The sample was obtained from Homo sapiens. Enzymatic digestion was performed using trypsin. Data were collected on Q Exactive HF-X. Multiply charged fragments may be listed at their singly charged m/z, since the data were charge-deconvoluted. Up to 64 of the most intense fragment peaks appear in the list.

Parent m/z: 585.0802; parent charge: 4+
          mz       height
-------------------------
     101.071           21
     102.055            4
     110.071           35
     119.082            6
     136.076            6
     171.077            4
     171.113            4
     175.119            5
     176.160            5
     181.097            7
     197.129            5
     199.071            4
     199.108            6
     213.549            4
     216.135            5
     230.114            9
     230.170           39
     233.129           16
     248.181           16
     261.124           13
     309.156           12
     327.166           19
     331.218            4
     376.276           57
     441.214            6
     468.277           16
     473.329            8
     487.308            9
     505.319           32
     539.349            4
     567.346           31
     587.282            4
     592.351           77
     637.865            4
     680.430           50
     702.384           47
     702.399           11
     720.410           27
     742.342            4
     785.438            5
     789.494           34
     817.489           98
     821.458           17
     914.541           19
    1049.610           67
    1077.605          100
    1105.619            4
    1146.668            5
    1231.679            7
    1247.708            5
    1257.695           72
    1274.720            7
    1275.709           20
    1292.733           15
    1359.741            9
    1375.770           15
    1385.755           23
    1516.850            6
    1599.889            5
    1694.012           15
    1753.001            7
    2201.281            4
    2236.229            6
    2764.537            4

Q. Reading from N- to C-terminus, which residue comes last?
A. Lysine (K)

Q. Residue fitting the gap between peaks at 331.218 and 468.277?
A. They sit 137.059 apart, and that matches histidine (H) (residue mass 137.059).

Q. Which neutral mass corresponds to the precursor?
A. By the relation M = (m/z − 1.00728) × 4, M is 2336.292 Da.

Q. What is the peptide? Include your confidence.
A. {"[TMT6plex]-THVLHPYPTQITQSEK[TMT6plex]": "firm, 99%"}

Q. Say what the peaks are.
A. {"y1": 376.276, "y2": 505.319, "y3": 592.351, "y4": 720.410, "y5": 821.458, "b1": 331.218, "b2": 468.277, "b3": 567.346, "b4": 680.430, "b5": 817.489, "b6": 914.541, "b7": 1077.605, "b9": 1275.709, "b10²⁺": 702.384, "b11": 1516.850, "y2-H2O": 487.308, "y4-H2O": 702.399, "b9-H2O": 1257.695, "b10-H2O": 1385.755, "b12-H2O": 1599.889, "a3": 539.349, "a5": 789.494, "a7": 1049.610, "a9": 1247.708, "internal-PT-CO": 171.113, "internal-PT-H2O": 181.097, "internal-PT": 199.108, "internal-TQ": 230.114, "internal-PY-CO": 233.129, "internal-PY": 261.124, "internal-PTQ-H2O": 309.156, "internal-PTQ": 327.166, "internal-PYPTQ": 587.282, "Imm-Q": 101.071, "Imm-E": 102.055, "Imm-H": 110.071, "Imm-Y": 136.076, "tag ion": 230.170}

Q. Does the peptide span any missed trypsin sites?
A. The peptide contains none.

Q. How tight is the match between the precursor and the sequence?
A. The calculated value is m/z 585.0796, and the resulting error is +1.0 ppm.